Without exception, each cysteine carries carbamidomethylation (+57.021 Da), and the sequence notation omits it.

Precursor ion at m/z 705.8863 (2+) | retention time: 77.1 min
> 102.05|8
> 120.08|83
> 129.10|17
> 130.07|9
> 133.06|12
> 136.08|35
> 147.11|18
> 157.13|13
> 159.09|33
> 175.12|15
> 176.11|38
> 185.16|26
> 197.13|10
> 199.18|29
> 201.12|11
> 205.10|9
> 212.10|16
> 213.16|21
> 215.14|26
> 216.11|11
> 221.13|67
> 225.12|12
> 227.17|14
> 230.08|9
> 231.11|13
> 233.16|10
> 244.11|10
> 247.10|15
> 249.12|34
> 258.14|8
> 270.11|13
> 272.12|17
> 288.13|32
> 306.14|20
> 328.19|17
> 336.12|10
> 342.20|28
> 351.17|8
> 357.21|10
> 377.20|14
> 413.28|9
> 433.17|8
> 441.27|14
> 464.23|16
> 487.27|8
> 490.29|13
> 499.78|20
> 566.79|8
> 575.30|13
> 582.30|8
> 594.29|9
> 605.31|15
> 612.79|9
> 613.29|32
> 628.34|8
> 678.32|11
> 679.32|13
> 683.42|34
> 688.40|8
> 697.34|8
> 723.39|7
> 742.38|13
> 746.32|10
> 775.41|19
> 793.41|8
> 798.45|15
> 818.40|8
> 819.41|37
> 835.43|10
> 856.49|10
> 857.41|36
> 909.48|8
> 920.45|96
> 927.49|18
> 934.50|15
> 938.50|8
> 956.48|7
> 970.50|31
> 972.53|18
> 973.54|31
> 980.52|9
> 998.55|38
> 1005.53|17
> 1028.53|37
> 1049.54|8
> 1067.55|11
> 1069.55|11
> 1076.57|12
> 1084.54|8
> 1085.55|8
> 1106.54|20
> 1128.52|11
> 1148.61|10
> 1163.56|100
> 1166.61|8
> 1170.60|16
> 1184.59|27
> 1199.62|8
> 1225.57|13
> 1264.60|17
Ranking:
1) LIDVIDNGAPLDR (0.90)
Modified residues: none
Error: +4.7 ppm
Matched intensity: 12%
Bond coverage: 7 of 12
Measured neutral mass: 1409.758 Da
Residues whose order the peaks leave open: G8-D12
Ion assignments: 175.12 = y1; 199.18 = a2; 227.17 = b2; 342.20 = b3; 413.28 = a4; 441.27 = b4; 628.34 = y6; 742.38 = y7; 857.41 = y8; 970.50 = y9; 1184.59 = y11
Probable second peptide in the scan: VGDITEDPIAAVGR (2+), giving 272.12 = b3; 683.42 = y7; 798.45 = y8; 927.49 = y9; 1028.53 = y10

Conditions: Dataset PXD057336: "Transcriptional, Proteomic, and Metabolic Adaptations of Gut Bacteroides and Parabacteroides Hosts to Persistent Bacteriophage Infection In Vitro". The peptides result from digestion with trypsin. Fragmentation was carried out by HCD, with Orbitrap Exploris 480 as the instrument.